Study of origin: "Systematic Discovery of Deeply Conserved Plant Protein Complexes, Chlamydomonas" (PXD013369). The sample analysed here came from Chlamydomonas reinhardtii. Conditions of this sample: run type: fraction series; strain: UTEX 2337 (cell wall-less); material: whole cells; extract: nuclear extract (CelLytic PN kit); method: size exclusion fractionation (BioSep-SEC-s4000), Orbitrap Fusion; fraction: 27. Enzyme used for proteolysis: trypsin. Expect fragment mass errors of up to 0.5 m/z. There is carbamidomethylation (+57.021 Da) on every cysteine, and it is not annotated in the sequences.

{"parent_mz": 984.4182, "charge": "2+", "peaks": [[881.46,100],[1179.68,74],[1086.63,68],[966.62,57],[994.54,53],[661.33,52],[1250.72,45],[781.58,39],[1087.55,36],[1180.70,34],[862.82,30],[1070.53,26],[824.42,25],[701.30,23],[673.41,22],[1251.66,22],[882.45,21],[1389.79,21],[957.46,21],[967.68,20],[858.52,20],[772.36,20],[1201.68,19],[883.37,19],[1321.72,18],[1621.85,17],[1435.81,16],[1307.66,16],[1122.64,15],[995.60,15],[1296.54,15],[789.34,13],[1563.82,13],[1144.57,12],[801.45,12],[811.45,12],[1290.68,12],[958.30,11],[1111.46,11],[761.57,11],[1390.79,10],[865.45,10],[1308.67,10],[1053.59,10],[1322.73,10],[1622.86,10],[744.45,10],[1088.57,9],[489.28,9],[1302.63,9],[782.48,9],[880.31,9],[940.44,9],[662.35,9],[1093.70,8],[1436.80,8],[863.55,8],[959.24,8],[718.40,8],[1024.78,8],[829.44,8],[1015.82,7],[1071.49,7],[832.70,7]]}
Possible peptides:
1. CWGENAAGQLGYGDENAR: very strong, 99%
Modified residues: only the fixed ones; Calculated monoisotopic mass: 1966.8228 Da; Mass error: -0.5 ppm; Share of listed intensity explained: 57%; Cleavages seen: 11 of 17; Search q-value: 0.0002; Taxon: Chlamydomonas reinhardtii; Neutral mass: 1966.822 Da
Matched peaks: 489.28 is y4, 661.33 is y6, 662.35 is y6 13C, 701.30 is b6-17, 772.36 is b7-17, 789.34 is b7, 811.45 is y16^2, 824.42 is y7, 829.44 is b8-17, 881.46 is y8, 882.45 is y8 13C, 957.46 is b9-17, 958.30 is b9-17 13C, 994.54 is y9, 995.60 is y9 13C, 1070.53 is b10-17, 1071.49 is b10-17 13C, 1122.64 is y10, 1144.57 is b11, 1179.68 is y11, 1180.70 is y11 13C, 1250.72 is y12, 1251.66 is y12 13C, 1290.68 is b12-17, 1307.66 is b12, 1308.67 is b12 13C, 1321.72 is y13, 1322.73 is y13 13C, 1435.81 is y14, 1436.80 is y14 13C, 1621.85 is y16, 1622.86 is y16 13C